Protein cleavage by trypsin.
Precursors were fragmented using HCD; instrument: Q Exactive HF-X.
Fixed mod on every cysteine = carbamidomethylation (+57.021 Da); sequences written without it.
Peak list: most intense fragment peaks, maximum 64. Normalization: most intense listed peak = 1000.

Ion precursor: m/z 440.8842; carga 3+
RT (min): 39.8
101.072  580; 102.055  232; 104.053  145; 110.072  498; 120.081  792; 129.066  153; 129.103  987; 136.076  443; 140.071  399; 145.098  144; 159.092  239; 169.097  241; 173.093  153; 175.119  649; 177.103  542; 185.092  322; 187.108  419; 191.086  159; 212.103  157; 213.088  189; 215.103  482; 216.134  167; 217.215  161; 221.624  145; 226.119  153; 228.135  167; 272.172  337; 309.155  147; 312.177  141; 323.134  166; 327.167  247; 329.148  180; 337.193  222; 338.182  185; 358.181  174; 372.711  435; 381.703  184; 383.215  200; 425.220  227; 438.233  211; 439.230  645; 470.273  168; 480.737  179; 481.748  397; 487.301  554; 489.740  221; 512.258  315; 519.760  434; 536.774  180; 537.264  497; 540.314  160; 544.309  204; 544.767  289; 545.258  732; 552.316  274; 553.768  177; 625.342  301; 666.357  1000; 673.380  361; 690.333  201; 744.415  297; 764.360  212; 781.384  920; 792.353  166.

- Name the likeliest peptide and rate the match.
  ETQSMAWSKPR, probability 99%

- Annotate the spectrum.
  101.072	Imm-Q
102.055	a1
104.053	Imm-M
159.092	Imm-W
175.119	y1
213.088	b2-H2O
272.172	y2
337.193	y5^2
372.711	y6^2
438.233	y7^2
470.273	y4-NH3
481.748	y8^2
487.301	y4
536.774	y9-H2O^2
537.264	y9-NH3^2
673.380	y5
744.415	y6

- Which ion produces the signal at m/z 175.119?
  mz=175.119; ion=y1; description=the last residue (R), charge 1+